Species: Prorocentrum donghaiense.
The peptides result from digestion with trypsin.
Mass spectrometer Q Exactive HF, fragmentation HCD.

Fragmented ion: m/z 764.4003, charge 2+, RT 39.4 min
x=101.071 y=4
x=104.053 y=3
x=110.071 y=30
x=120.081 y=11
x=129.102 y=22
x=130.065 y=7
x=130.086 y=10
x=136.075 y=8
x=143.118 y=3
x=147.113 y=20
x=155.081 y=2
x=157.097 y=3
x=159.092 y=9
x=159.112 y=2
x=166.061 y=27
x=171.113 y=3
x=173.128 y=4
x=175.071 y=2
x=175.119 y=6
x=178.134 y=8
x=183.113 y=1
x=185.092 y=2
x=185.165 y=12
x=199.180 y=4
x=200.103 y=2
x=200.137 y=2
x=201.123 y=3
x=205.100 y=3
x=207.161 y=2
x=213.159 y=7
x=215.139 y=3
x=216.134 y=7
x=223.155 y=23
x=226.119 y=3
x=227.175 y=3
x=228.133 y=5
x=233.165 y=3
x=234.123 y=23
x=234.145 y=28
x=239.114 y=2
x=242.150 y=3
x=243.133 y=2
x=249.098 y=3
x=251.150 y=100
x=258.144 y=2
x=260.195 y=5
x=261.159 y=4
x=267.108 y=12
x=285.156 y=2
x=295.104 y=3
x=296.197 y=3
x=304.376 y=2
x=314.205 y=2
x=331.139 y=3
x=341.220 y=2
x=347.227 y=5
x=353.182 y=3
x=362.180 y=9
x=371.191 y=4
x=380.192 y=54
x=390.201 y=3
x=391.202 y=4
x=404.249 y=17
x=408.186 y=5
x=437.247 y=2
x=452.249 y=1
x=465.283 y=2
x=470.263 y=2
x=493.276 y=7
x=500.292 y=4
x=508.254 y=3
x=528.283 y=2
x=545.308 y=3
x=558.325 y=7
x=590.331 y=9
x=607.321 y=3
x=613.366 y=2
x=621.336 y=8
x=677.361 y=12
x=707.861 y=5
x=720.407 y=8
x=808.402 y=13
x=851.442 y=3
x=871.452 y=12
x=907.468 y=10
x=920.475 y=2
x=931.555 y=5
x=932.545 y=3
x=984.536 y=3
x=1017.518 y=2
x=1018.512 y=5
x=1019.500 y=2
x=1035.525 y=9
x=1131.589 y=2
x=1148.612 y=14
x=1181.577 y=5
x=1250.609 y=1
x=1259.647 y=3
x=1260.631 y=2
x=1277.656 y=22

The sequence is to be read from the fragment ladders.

Precursor m/z 764.4003 at 2+ works out to 1526.786 Da neutral mass.

y series (read from the C-terminus; start 19.018, water plus a proton):
y1 147.113: +128.095 = K
y2 234.145: +87.032 = S
y3 347.227: +113.082 = L/I
y4 404.249: +57.022 = G
y5 590.331: +186.082 = W
y6 677.361: +87.030 = S
y7 808.402: +131.041 = M
y8 907.468: +99.066 = V
y9 1035.525: +128.057 = Q
y10 1148.612: +113.087 = L/I
y11 1277.656: +129.044 = E
From the last y ion to the whole peptide (MH+): 250.14 = possibly H + L/I (order not shown)

b series (read from the N-terminus; start 1.007, a proton):
b2 251.150: +250.143 = possibly H + L/I (order not shown)
b3 380.192: +129.042 = E
b4 493.276: +113.084 = L/I
b5 621.336: +128.060 = Q
b6 720.407: +99.071 = V
b7 851.442: +131.035 = M
b? 1181.577: +330.135 = residues left unassigned
Whole peptide (MH+, less water) minus the last b ion: 328.21 = residues left unassigned

Combined: <gap 250.143>ELQVMSWGLSK. These steps give only the mass of each gap. L stands for leucine or isoleucine, which have the same mass.

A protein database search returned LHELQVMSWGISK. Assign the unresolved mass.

LH weighs 250.143, for the gap of 250.143.
The peptide's calculated mass is 1526.792 Da.

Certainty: near certain
What each peak is:
y1	147.113
y2	234.145
y3	347.227
y4	404.249
y5	590.331
y6	677.361
y7	808.402
y8	907.468
y9	1035.525
y10	1148.612
y11	1277.656
y12^2+	707.861
b2	251.150
b3	380.192
b4	493.276
b5	621.336
b6	720.407
b7	851.442
b10	1181.577
y1-18	129.102
y1-17	130.086
y2-18	216.134
y9-18	1017.518
y10-17	1131.589
y11-18	1259.647
y11-17	1260.631
b3-18	362.180
a2	223.155
a4	465.283
internal GI-28	143.118
internal GI	171.113
internal IS-28	173.128
internal IS-18	183.113
internal QV-28	200.137
internal IS	201.123
internal EL-28	215.139
internal QV	228.133
internal HE-28	239.114
internal LQ	242.150
internal EL	243.133
internal HE-18	249.098
internal GIS	258.144
internal HE	267.108
internal SWG	331.139
internal LQV	341.220
internal ELQ-18	353.182
internal ELQ	371.191
internal ELQV	470.263
internal HELQ	508.254
Q immonium	101.071
M immonium	104.053
H immonium	110.071
W immonium	159.092